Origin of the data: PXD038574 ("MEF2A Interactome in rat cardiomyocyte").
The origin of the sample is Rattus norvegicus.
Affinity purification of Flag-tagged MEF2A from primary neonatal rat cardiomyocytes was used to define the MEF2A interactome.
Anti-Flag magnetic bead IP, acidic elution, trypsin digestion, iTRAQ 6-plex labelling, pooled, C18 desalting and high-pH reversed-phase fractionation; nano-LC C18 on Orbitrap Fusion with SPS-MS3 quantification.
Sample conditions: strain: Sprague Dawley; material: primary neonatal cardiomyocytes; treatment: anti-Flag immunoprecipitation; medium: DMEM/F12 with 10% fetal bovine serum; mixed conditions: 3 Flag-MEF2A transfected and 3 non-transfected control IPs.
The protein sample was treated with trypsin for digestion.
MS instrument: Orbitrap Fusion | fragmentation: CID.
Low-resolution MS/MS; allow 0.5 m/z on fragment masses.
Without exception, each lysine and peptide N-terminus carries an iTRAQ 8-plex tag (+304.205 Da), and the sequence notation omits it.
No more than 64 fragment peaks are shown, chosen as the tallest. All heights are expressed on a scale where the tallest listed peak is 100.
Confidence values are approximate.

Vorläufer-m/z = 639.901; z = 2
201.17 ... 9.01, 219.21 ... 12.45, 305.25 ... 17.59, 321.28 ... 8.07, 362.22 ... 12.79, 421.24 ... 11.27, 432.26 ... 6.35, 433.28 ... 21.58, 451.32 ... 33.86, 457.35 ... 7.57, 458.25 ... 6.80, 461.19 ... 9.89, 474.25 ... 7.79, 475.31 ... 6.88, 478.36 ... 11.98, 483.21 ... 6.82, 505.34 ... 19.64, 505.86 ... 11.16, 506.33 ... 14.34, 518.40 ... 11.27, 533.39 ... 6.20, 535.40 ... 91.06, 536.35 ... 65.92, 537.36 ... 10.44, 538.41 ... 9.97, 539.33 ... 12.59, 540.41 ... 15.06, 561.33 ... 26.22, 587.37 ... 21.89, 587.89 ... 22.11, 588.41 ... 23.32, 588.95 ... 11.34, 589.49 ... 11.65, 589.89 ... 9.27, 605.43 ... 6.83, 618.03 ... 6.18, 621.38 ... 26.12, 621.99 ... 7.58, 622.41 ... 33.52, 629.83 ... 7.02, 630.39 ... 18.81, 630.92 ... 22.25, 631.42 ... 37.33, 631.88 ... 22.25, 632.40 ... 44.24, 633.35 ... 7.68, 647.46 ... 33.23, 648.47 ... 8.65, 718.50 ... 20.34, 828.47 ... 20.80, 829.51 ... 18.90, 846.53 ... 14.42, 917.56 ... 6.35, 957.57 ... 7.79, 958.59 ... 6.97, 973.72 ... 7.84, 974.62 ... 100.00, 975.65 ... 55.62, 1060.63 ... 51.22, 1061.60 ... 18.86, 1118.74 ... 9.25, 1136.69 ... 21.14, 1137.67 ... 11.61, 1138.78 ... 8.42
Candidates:
1. GAQAPVK | good, 95%
Modified residues: only the fixed ones | Theoretical neutral mass: 1277.7917 Da | Cleavages seen: 5 of 6 | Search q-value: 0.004 | Measured neutral mass: 1277.787 Da
Assignments:
451.32 → y1
647.46 → y3
718.50 → y4
846.53 → y5
917.56 → y6
362.22 → b1
433.28 → b2
561.33 → b3
632.40 → b4
828.47 → b6
630.39 → y3-NH3
630.92 → p-H2O(2+)
633.35 → b4 M+1
648.47 → y3 M+1